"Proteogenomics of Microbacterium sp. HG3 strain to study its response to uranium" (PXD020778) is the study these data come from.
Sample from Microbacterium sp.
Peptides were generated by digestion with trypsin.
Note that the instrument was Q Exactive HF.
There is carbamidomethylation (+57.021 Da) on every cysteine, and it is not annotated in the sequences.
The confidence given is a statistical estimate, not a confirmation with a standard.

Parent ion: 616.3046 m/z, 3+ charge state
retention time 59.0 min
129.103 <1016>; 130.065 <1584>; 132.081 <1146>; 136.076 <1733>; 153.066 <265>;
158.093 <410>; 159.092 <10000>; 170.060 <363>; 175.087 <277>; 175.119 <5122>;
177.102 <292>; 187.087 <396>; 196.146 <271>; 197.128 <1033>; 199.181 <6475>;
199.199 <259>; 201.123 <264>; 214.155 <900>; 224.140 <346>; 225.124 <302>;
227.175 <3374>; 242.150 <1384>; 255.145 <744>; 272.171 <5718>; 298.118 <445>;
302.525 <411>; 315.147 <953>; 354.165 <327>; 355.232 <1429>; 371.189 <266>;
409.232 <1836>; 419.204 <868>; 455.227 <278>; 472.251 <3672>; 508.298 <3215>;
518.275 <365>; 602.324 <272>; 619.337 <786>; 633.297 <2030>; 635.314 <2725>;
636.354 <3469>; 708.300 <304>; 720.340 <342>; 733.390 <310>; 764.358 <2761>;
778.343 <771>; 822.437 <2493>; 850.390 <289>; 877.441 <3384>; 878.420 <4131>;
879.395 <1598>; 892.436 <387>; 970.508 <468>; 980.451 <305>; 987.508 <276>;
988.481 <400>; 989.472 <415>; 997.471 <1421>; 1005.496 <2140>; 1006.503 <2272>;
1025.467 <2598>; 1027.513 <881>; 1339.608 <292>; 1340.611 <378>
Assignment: RFDVDSTGFWQVHPR
Conf.: firm
Modified residues: none
Elemental formula: C84H119N25O23
Precursor error: +0.5 ppm
Bond coverage: 10 of 14
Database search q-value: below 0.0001
Observed mass: 1845.892 Da
What each peak is:
* 159.092 = immonium W
* 272.171 = y2
* 175.119 = y1
* 636.354 = y5
* 508.298 = y4
* 1025.467 = b9
* 822.437 = y6
* 633.297 = b5
* 409.232 = y3
* 997.471 = a9
* 315.147 = internal WQ
* 419.204 = b3
* 619.337 = y5-NH3
* 255.145 = y2-NH3
* 158.093 = y1-NH3
* 1340.611 = b11+i
* 518.275 = b4
* 720.340 = b6
* 1339.608 = b11